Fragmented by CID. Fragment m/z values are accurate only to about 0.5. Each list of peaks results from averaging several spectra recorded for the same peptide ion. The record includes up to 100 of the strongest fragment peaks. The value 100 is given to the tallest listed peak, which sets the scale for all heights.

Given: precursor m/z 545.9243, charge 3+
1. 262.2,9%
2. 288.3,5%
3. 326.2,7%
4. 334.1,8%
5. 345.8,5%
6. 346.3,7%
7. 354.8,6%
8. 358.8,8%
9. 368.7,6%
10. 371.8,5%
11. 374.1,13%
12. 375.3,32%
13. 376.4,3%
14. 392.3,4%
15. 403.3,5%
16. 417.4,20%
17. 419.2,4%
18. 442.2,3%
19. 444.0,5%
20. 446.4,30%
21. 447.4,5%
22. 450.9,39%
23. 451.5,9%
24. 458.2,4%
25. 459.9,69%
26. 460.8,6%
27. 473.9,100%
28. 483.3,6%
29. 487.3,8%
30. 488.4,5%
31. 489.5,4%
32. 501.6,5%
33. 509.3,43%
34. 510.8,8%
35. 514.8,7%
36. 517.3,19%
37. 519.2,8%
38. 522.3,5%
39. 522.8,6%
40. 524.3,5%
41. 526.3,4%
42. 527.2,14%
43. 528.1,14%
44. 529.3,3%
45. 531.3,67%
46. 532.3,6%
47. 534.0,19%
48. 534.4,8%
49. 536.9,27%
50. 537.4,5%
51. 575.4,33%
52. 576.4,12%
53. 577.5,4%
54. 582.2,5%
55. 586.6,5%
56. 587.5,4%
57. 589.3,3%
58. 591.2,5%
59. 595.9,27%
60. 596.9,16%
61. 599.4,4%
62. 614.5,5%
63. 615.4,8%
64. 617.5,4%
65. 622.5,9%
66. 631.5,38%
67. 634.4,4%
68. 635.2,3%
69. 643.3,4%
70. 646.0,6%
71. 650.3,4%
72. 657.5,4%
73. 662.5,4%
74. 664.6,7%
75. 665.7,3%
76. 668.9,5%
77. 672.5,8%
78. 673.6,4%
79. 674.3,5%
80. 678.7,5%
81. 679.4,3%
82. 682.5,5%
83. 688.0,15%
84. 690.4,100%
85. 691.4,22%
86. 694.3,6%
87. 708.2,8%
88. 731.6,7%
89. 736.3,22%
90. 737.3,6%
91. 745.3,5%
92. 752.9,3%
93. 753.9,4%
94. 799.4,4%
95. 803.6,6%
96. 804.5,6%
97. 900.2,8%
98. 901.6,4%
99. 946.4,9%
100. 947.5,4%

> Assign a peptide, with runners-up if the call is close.
FGHAYC(+57.02)PLDEALSR
How sure: confident, 99%

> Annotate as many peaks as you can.
  262.2 y2
  375.3 y3
  446.4 y4
  575.4 y5
  690.4 y6
  450.9 y8++
  736.3 b6
  417.4 b7++
  946.4 b8
  473.9 b8++
  595.9 b10++
  631.5 b11++
  688.0 b12++
  622.5 b11-H2O++
  376.4 y3 isotope
  447.4 y4 isotope
  691.4 y6 isotope
  737.3 b6 isotope
  947.5 b8 isotope

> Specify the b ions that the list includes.
b6, b7, b8, b10, b11 and b12.

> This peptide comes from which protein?
Imidazoleglycerol-phosphate dehydratase (his5, P40374), residues 114 to 127.

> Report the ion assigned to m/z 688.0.
At m/z 688.0 the ion is b12++, which denotes the first 12 residues (FGHAYCPLDEAL), charge 2+.